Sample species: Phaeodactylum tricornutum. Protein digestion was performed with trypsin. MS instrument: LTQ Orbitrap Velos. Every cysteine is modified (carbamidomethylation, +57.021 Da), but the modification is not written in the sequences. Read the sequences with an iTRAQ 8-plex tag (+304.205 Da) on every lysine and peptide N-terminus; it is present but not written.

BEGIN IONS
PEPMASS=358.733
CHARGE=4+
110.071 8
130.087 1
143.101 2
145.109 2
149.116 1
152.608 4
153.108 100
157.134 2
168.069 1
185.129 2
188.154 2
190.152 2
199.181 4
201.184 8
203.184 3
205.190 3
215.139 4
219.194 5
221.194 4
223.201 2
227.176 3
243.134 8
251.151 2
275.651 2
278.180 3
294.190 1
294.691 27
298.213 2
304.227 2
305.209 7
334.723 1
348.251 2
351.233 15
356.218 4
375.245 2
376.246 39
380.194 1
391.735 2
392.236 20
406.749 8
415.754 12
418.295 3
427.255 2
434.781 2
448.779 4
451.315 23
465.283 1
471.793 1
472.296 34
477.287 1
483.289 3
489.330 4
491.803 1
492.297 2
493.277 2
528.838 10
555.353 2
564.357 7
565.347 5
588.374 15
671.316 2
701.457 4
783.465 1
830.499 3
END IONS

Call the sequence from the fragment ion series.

For precursor m/z 358.733 and charge 4+: neutral mass 1430.903 Da.

y ions read from the C-terminal end; the starting point is water plus a proton (19.018):
y1 451.315: +432.297 = K(+304.21)
y2 588.374: +137.059 = H
y3 701.457: +113.083 = L/I
y4 830.499: +129.042 = E
Intact peptide (MH+) less the final y ion: 601.41 = an unassigned stretch

b ladder as read from the N-terminus, with a proton (1.007) as the base:
b1 376.246: +375.239 = A with the terminal +304.21
b2 489.330: +113.084 = L/I

The complement of y 830.499 lies 113.09 from b 489.330: L/I

AILELHK, calculated mass 1430.907 Da, is the peptide that was matched. Telling L from I takes more than these masses.

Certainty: 99%
Annotated peaks: y1 = 451.315, y2 = 588.374, y2++ = 294.691, y3 = 701.457, y3++ = 351.233, y4 = 830.499, y4++ = 415.754, y5++ = 472.296, y6++ = 528.838, b1 = 376.246, b2 = 489.330, y4-H2O++ = 406.749, a1 = 348.251, internal IL-CO = 199.181, internal LE-CO = 215.139, internal IL = 227.176, internal LE = 243.134, internal LH = 251.151, internal ILE = 356.218, internal ELH = 380.194, internal LELH = 493.277, immonium H = 110.071, intact tag = 305.209